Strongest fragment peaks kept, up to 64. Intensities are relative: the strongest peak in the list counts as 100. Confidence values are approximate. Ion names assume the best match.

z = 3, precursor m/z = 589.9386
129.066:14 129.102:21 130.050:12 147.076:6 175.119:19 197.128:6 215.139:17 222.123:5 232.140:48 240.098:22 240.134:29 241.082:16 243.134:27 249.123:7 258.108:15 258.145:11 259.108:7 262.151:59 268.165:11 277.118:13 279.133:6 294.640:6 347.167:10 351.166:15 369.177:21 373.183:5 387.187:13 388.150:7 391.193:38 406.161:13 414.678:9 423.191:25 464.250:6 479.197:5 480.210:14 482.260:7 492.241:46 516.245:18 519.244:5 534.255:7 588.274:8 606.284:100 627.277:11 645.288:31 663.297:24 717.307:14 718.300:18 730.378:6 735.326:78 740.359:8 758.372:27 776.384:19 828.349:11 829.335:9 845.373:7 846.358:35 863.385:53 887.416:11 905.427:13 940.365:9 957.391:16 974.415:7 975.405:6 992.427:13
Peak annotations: 175.119 y1, 262.151 y2, 391.193 y3, 492.241 y4, 606.284 y5, 735.326 y6, 863.385 y7, 992.427 y8, 258.145 b2, 387.187 b3, 534.255 b4, 663.297 b5, 776.384 b6, 905.427 b7, 373.183 y3-H2O, 588.274 y5-H2O, 294.640 y5-H2O++, 718.300 y6-NH3, 845.373 y7-H2O, 846.358 y7-NH3, 423.191 y7-H2O++, 974.415 y8-H2O, 975.405 y8-NH3, 240.134 b2-H2O, 369.177 b3-H2O, 516.245 b4-H2O, 645.288 b5-H2O, 758.372 b6-H2O, 887.416 b7-H2O, 215.139 int EL-CO, 240.098 int EQ-H2O, 243.134 int EL, 249.123 int EF-CO, 258.108 int EQ, 259.108 int EF-H2O, 277.118 int EF, 388.150 int EFE-H2O, 406.161 int EFE, 519.244 int EFEL
Candidate: EKEFELEQENTESR
Estimated probability: 0.99
Mods: none
Molecular formula: C73H114N20O31
Theoretical neutral mass: 1766.7959 Da
Precursor mass error: -1.1 ppm
Intensity explained: 75%
Bond coverage: 12 of 13
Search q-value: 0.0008
Termini: one end was not made by the enzyme

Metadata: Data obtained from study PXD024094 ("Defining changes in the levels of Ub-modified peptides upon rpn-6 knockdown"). In terms of species, the sample is from Caenorhabditis elegans. Sample conditions: material: whole worms; genotype: wild type; time: day 5 of adulthood; extract: diGly (K-ε-GG) peptide enrichment; treatment: vector RNAi (control). Digestion protease: trypsin. Instrument: Q Exactive HF, HCD.